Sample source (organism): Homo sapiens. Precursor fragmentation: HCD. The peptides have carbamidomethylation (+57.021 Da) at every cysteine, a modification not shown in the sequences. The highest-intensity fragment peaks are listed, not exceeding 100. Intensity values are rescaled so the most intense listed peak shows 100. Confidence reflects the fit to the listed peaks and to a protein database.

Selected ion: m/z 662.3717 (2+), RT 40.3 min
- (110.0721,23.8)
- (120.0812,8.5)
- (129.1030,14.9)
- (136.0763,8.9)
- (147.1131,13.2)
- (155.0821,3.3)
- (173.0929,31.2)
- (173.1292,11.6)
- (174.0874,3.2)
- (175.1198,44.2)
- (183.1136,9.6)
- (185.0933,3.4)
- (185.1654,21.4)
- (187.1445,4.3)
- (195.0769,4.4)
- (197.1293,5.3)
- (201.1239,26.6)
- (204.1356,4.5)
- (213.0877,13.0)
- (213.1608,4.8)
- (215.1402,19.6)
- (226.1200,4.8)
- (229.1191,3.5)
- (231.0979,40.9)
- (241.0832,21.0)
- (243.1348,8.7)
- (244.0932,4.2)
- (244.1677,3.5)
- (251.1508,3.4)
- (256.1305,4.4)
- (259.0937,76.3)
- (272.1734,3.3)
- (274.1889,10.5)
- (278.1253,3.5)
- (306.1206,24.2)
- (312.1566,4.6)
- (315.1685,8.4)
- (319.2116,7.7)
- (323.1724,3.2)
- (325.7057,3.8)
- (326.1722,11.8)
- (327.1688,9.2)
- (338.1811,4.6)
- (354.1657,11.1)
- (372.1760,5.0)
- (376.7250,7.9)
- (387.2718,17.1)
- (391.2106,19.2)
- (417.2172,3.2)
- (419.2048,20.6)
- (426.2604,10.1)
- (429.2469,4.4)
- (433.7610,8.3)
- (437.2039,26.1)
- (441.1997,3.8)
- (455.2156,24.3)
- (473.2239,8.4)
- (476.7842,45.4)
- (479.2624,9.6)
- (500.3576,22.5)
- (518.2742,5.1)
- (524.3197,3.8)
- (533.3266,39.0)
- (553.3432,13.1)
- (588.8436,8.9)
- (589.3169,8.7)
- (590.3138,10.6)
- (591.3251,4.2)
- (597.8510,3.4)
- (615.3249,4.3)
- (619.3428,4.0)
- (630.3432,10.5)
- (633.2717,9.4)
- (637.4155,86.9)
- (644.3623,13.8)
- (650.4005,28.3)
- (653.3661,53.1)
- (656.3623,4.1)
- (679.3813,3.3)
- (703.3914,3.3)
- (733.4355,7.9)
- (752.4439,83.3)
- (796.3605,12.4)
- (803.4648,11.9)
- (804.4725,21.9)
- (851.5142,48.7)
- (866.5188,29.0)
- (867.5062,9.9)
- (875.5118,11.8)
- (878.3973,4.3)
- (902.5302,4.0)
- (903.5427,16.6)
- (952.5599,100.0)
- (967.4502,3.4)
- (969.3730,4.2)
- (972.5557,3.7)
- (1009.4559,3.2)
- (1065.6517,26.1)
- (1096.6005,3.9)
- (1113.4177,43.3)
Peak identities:
m/z 175.1198: y1 +R
m/z 274.1889: y2 +V
m/z 387.2718: y3 +L
m/z 500.3576: y4 +L
m/z 637.4155: y5 +H
m/z 319.2116: y5^2
m/z 752.4439: y6 +D
m/z 376.7250: y6^2
m/z 851.5142: y7 +V
m/z 426.2604: y7^2
m/z 952.5599: y8 +T
m/z 476.7842: y8^2
m/z 1065.6517: y9 +I
m/z 533.3266: y9^2
m/z 597.8510: y10^2 +E
m/z 259.0937: b2 +EE
m/z 372.1760: b3 +I
m/z 473.2239: b4 +T
m/z 524.3197: y9-H2O^2
m/z 588.8436: y10-H2O^2
m/z 241.0832: b2-H2O
m/z 354.1657: b3-H2O
m/z 455.2156: b4-H2O
m/z 231.0979: a2
m/z 653.3661: prec-H2O^2
m/z 173.1292: TV-CO internal
m/z 183.1136: TV-H2O internal
m/z 185.1654: LV-CO internal
m/z 187.1445: IT-CO internal
m/z 197.1293: IT-H2O internal
m/z 201.1239: TV internal
m/z 213.1608: LV internal
m/z 215.1402: IT internal
m/z 243.1348: EI internal
m/z 251.1508: HL internal
m/z 479.2624: DHLL internal
m/z 110.0721: imm H
Match: EEITVDHLLVR
Certainty: near certain
PTMs: none | Calculated monoisotopic mass: 1322.7194 Da | Precursor mass error: +7.1 ppm | Matched intensity: 61% | Source protein: Protein-glutamine gamma-glutamyltransferase 5 (TGM5, O43548) | Protein positions: 24-34